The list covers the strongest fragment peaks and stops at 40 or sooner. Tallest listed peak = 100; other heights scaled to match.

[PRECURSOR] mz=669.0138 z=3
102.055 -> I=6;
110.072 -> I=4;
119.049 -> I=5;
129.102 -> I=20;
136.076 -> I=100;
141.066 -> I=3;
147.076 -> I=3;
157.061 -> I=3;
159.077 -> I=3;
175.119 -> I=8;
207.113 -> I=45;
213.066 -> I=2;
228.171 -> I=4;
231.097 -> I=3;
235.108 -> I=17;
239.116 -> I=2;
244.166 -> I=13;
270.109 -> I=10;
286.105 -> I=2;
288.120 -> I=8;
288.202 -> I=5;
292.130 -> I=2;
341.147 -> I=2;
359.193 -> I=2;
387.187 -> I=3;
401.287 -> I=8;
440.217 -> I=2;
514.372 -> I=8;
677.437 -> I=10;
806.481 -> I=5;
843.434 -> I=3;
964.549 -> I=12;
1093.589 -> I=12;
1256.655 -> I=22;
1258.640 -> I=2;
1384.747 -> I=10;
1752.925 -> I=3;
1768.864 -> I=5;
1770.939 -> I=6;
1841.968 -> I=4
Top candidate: YAGTEVKYEGTEYLILR (prob. 99%)
PTMs: none
Chemical formula: C92H141N21O29
Calculated monoisotopic mass: 2004.0204 Da
Share of listed intensity explained: 82%
Backbone bonds with an ion: 13 of 16
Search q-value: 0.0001
From protein: Co-chaperonin GroES (groES, P28599)
Residues whose order the peaks leave open: T4-V6, G10-T11
Peaks accounted for:
102.055: Imm-E
136.076: Imm-Y
141.066: internal GT-H2O
159.077: internal GT
175.119: y1
207.113: a2
228.171: internal VK
231.097: internal TE
235.108: b2
270.109: internal GTE-H2O
288.120: internal GTE
288.202: y2
292.130: b3
387.187: internal GTEV
401.287: y3
514.372: y4
677.437: y5
806.481: y6
964.549: y8
1093.589: y9
1256.655: y10
1384.747: y11
1752.925: y15-H2O
1770.939: y15
1841.968: y16

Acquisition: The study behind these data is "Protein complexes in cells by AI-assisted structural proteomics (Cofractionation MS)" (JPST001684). The sample derives from Bacillus subtilis subsp. subtilis str. 168. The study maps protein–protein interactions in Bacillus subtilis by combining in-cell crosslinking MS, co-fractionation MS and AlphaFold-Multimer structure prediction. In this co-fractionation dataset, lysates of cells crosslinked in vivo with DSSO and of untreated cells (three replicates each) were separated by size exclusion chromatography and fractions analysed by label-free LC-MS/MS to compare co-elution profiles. Conditions of this sample: strain: 168. Enzymatic digestion was performed using trypsin. Acquired on Q Exactive.